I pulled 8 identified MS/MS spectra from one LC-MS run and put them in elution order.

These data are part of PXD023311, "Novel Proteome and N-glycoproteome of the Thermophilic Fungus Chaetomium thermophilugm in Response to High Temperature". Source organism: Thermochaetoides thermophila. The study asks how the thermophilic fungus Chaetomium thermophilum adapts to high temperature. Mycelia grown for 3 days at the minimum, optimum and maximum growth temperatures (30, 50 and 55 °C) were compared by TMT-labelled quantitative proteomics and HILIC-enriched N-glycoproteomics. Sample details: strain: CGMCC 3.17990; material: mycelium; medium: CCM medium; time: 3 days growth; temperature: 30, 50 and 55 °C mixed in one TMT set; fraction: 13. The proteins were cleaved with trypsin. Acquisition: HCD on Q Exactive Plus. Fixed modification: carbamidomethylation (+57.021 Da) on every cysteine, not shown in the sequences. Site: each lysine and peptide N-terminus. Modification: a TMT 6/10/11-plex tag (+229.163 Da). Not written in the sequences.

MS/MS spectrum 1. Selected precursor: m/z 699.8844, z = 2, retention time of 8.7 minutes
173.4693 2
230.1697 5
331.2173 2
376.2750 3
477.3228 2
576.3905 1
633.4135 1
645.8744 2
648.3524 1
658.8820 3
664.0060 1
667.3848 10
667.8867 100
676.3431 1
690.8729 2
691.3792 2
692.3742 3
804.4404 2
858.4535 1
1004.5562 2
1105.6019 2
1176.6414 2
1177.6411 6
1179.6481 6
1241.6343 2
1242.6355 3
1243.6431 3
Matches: {"TGSNSM(ox)VTK": "90%"}
Chemical formula: C52[13C]8H105N13[15N]2O20S; Precursor mass error: -3.4 ppm; Backbone bonds with an ion: 5 of 8; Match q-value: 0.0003; Protein's organism: Chaetomium thermophilum; Neutral mass: 1397.754 Da; Residues whose order the peaks leave open: G2-S5
Marked peaks:
- whole tag, 230.1697
- b1, 331.2173
- y1, 376.2750
- y2, 477.3228
- y3, 576.3905
- a5, 648.3524
- p-CH4SO²⁺, 667.8867
- b5, 676.3431
- p-NH3²⁺, 691.3792
- b7-CH4SO, 858.4535
- y8-CH4SO, 1004.5562

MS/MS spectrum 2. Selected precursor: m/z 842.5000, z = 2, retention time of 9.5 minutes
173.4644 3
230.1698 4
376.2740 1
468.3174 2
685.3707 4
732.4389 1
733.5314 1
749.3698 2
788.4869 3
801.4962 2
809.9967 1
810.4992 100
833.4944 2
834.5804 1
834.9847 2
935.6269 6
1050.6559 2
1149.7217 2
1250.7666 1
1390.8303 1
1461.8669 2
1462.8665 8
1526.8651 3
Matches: {"GM(ox)TVDTTKK": "90%"}
Chemical formula: C64[13C]12H133N14[15N]3O22S; Precursor mass error: +0.5 ppm; Backbone bonds with an ion: 7 of 8; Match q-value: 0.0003; Protein's organism: Chaetomium thermophilum; Neutral mass: 1682.985 Da; Residues whose order the peaks leave open: G1-M2
Marked peaks:
- whole tag, 230.1698
- y1, 376.2740
- y4²⁺, 468.3174
- b5-CH4SO, 685.3707
- y2, 733.5314
- b5, 749.3698
- p-CH4SO²⁺, 810.4992
- p-H2O²⁺, 833.4944
- y3, 834.5804
- y4, 935.6269
- y5, 1050.6559
- y6, 1149.7217
- y7, 1250.7666

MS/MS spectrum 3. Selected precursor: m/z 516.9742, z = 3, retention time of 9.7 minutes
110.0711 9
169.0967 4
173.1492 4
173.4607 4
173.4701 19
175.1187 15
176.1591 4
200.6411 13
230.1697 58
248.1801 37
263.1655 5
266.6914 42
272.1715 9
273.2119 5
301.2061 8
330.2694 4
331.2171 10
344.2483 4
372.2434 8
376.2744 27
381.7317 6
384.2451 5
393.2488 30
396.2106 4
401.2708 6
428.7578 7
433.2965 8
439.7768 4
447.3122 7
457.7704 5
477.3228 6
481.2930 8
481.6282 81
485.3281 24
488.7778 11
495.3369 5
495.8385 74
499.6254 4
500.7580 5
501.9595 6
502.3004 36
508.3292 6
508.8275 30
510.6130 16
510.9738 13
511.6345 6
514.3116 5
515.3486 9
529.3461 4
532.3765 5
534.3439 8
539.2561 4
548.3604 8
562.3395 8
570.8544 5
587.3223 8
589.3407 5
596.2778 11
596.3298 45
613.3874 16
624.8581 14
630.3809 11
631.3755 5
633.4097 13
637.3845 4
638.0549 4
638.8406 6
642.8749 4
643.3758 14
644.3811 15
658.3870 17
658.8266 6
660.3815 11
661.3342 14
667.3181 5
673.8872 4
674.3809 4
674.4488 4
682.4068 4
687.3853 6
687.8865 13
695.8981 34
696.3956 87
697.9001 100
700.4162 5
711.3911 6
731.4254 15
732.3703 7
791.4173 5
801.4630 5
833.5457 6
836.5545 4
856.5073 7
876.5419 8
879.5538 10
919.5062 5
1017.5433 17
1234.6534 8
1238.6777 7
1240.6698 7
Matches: {"AALQSTTDRK": "99%"}
Chemical formula: C60[13C]8H119N17[15N]2O21; Precursor mass error: -1.9 ppm; Backbone bonds with an ion: 8 of 9; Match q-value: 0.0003; Protein's organism: Chaetomium thermophilum; Neutral mass: 1547.901 Da; Residues whose order the peaks leave open: T7-D8
Marked peaks:
- whole tag, 230.1697
- y2²⁺, 266.6914
- a1, 273.2119
- b1, 301.2061
- a2, 344.2483
- b2, 372.2434
- y1, 376.2744
- b3, 485.3281
- p-H2O³⁺, 510.9738
- y2-NH3, 515.3486
- y2, 532.3765
- b9²⁺, 587.3223
- y8²⁺, 589.3407
- b4, 613.3874
- y9²⁺, 624.8581
- y3-NH3, 630.3809
- b5-H2O, 682.4068
- b5, 700.4162
- y4-NH3, 731.4254
- b6, 801.4630
- y6-NH3, 919.5062
- b8, 1017.5433

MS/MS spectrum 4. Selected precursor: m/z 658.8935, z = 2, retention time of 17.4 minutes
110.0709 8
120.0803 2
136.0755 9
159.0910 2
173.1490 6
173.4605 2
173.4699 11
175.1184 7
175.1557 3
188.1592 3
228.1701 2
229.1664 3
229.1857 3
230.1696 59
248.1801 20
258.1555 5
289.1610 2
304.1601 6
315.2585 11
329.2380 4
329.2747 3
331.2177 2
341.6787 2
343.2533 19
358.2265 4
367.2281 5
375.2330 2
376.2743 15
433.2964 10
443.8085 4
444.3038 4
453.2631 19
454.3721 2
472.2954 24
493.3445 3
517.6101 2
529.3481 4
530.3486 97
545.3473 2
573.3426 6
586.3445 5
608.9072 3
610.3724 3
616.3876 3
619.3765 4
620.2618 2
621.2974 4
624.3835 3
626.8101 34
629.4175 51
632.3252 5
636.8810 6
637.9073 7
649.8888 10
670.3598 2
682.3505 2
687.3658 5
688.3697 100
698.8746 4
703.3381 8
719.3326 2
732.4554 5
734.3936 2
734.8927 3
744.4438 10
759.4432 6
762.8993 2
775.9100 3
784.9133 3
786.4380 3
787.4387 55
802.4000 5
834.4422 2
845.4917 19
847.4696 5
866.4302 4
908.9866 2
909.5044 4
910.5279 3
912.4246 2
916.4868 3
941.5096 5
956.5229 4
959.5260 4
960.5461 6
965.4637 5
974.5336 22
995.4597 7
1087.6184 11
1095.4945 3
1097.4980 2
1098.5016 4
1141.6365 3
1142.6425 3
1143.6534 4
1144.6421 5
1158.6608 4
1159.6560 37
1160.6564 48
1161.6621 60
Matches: {"LETDVPGK": "99%"}
Chemical formula: C53[13C]8H103N11[15N]2O18; Precursor mass error: -2.2 ppm; Backbone bonds with an ion: 7 of 7; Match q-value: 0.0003; Protein's organism: Chaetomium thermophilum; Neutral mass: 1315.772 Da; Residues whose order the peaks leave open: none
Marked peaks:
- whole tag, 230.1696
- a1, 315.2585
- b1, 343.2533
- y1, 376.2743
- y2, 433.2964
- a2, 444.3038
- b2, 472.2954
- y3, 530.3486
- a3, 545.3473
- b3, 573.3426
- y4, 629.4175
- p-H2O²⁺, 649.8888
- b4-H2O, 670.3598
- b4, 688.3697
- y5, 744.4438
- a5, 759.4432
- b5, 787.4387
- y6, 845.4917
- b7, 941.5096
- y7-H2O, 956.5229
- y7, 974.5336

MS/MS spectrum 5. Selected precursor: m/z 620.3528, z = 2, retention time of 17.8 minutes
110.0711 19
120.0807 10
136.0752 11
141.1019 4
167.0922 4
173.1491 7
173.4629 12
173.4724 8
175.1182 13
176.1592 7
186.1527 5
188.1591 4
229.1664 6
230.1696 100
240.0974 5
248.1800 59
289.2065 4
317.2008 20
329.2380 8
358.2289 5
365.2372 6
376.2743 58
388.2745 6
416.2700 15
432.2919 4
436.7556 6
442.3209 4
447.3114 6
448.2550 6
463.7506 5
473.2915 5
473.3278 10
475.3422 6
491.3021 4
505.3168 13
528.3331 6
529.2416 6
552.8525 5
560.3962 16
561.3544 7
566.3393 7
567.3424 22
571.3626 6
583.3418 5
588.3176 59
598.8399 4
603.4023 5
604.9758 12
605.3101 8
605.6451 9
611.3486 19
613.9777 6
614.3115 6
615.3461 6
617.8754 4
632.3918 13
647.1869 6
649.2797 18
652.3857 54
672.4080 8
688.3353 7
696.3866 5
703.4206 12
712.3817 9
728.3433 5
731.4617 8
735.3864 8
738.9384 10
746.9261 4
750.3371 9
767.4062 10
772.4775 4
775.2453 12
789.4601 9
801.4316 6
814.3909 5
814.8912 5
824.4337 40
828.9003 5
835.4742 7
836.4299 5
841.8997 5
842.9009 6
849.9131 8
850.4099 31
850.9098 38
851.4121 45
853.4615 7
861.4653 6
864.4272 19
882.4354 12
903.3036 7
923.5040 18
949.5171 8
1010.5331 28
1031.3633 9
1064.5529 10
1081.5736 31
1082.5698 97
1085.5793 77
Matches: {"SVGDFEK": "99%"}
Chemical formula: C50[13C]8H92N10[15N]2O17; Precursor mass error: -0.2 ppm; Backbone bonds with an ion: 6 of 6; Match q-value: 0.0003; Protein's organism: Chaetomium thermophilum; Neutral mass: 1238.691 Da; Residues whose order the peaks leave open: none
Marked peaks:
- Imm-F, 120.0807
- whole tag, 230.1696
- a1, 289.2065
- b1, 317.2008
- y1, 376.2743
- a2, 388.2745
- b2, 416.2700
- b3, 473.2915
- y2, 505.3168
- b4, 588.3176
- p-H2O²⁺, 611.3486
- y3, 652.3857
- b5, 735.3864
- y4, 767.4062
- y5, 824.4337
- a6, 836.4299
- b6, 864.4272
- y6, 923.5040

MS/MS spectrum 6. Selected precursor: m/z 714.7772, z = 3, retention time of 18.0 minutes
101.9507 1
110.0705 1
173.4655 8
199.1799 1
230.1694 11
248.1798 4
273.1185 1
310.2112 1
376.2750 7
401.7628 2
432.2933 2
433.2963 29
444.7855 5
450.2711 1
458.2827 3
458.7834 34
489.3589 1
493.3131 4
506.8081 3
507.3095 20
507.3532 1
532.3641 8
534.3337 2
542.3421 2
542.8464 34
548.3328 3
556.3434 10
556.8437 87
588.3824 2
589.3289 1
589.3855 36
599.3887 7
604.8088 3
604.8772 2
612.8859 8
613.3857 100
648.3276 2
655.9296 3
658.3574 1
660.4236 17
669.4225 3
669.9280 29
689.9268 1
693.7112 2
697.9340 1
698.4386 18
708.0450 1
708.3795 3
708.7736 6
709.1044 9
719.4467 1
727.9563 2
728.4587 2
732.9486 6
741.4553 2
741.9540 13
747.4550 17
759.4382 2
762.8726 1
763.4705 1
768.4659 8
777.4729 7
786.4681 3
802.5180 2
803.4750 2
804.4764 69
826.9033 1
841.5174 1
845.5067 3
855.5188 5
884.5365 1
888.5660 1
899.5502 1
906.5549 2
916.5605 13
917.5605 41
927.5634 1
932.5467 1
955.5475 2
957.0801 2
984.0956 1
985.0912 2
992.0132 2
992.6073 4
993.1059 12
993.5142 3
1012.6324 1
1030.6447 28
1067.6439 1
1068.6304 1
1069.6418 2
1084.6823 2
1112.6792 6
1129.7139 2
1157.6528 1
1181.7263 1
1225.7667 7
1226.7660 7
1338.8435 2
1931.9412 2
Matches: {"TKNNPVLIGSAGVGK": "99%"}
Chemical formula: C87[13C]12H171N22[15N]3O26; Precursor mass error: -2.0 ppm; Backbone bonds with an ion: 13 of 14; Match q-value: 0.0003; Protein's organism: Chaetomium thermophilum; Neutral mass: 2141.310 Da; Residues whose order the peaks leave open: K2-N3
Marked peaks:
- whole tag, 230.1694
- int(GSAG), 273.1185
- int(PVL), 310.2112
- y1, 376.2750
- b3²⁺, 401.7628
- y2, 433.2963
- b4-NH3²⁺, 450.2711
- b4²⁺, 458.7834
- b5²⁺, 507.3095
- y3, 532.3641
- b6-NH3²⁺, 548.3328
- b6²⁺, 556.8437
- y4, 589.3855
- b7-NH3²⁺, 604.8772
- b7²⁺, 613.3857
- y5, 660.4236
- b8²⁺, 669.9280
- b9-NH3²⁺, 689.9268
- b9²⁺, 698.4386
- p-H2O³⁺, 708.7736
- p-NH3³⁺, 709.1044
- b10-H2O²⁺, 732.9486
- b10²⁺, 741.9540
- y6, 747.4550
- b11-H2O²⁺, 768.4659
- b11²⁺, 777.4729
- y7-H2O, 786.4681
- b3, 802.5180
- y7, 804.4764
- b13²⁺, 855.5188
- a4, 888.5660
- y14²⁺, 906.5549
- b4, 916.5605
- y8, 917.5605
- y9-H2O, 1012.6324
- y9, 1030.6447
- a6, 1084.6823
- b6, 1112.6792
- y10, 1129.7139
- b7, 1225.7667
- y11, 1226.7660
- b8, 1338.8435

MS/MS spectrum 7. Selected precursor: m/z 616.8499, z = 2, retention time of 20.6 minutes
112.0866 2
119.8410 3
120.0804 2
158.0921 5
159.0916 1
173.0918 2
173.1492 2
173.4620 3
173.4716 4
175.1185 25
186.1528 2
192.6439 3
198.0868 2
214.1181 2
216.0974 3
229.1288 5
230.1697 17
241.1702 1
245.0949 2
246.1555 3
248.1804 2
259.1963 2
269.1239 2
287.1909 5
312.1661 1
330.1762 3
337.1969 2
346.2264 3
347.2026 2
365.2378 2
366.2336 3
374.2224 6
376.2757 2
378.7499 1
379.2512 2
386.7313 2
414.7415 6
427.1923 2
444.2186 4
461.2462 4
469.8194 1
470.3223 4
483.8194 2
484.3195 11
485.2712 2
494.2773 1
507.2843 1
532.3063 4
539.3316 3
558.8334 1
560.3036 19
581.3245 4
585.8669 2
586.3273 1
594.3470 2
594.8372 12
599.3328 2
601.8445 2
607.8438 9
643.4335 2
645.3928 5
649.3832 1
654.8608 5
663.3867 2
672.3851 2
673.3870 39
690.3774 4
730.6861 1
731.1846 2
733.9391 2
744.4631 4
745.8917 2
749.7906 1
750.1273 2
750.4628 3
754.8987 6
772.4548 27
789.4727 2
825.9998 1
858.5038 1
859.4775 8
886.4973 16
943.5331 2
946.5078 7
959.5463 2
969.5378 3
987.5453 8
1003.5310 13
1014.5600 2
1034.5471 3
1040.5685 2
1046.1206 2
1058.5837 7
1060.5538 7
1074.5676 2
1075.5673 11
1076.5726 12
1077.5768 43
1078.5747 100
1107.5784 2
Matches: {"GSWLVNTAR": "99%"}
Chemical formula: C52[13C]4H90N15[15N]O15; Precursor mass error: -1.9 ppm; Backbone bonds with an ion: 8 of 8; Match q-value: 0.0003; Protein's organism: Chaetomium thermophilum; Neutral mass: 1231.685 Da; Residues whose order the peaks leave open: none
Marked peaks:
- Imm-R-NH3, 112.0866
- y1-NH3, 158.0921
- Imm-W, 159.0916
- y1, 175.1185
- y2-NH3, 229.1288
- whole tag, 230.1697
- y2, 246.1555
- a1, 259.1963
- b1, 287.1909
- y3-NH3, 330.1762
- a2, 346.2264
- y3, 347.2026
- b2, 374.2224
- y4-NH3, 444.2186
- y4, 461.2462
- a3, 532.3063
- b3, 560.3036
- p-H2O²⁺, 607.8438
- a4, 645.3928
- b4, 673.3870
- a5, 744.4631
- b5, 772.4548
- a6, 858.5038
- y7, 859.4775
- b6, 886.4973
- y8, 946.5078
- a7, 959.5463
- b7-H2O, 969.5378
- b7, 987.5453
- b8-H2O, 1040.5685
- b8, 1058.5837

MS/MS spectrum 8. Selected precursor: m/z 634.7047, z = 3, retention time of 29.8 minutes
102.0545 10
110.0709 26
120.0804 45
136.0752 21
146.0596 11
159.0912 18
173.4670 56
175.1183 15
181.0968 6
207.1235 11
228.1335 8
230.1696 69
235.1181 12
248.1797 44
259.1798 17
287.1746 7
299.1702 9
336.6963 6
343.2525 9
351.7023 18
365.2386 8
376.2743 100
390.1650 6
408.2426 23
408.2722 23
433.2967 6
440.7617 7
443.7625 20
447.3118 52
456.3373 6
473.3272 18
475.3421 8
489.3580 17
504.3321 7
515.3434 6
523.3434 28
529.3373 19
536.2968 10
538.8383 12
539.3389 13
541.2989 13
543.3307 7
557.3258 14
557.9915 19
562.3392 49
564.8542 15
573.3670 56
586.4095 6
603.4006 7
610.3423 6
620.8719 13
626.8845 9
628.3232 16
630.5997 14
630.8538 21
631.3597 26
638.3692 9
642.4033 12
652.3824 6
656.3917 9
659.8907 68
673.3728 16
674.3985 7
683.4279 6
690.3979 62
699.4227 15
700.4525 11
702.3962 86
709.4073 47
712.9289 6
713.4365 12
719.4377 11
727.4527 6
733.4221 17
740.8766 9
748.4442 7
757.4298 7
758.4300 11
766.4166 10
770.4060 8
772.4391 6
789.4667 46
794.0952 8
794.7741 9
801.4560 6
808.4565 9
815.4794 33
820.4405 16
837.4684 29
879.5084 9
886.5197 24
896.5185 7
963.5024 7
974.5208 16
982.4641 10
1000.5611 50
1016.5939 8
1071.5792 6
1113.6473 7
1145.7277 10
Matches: {"TTAAGAIANIVQDAK": "99%"}
Chemical formula: C77[13C]8H146N20[15N]2O26; Precursor mass error: -3.4 ppm; Backbone bonds with an ion: 10 of 14; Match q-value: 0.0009; Protein's organism: Chaetomium thermophilum; Neutral mass: 1901.092 Da; Residues whose order the peaks leave open: T1-G5
Marked peaks:
- whole tag, 230.1696
- int(IAN), 299.1702
- y4-H2O²⁺, 336.6963
- y1, 376.2743
- y2, 447.3118
- y3, 562.3392
- b5, 631.3597
- y4-NH3, 673.3728
- a6, 674.3985
- y4, 690.3979
- b6, 702.3962
- y5-NH3, 772.4391
- y5, 789.4667
- b7, 815.4794
- b8, 886.5197
- b9, 1000.5611
- y7, 1016.5939
- b10, 1113.6473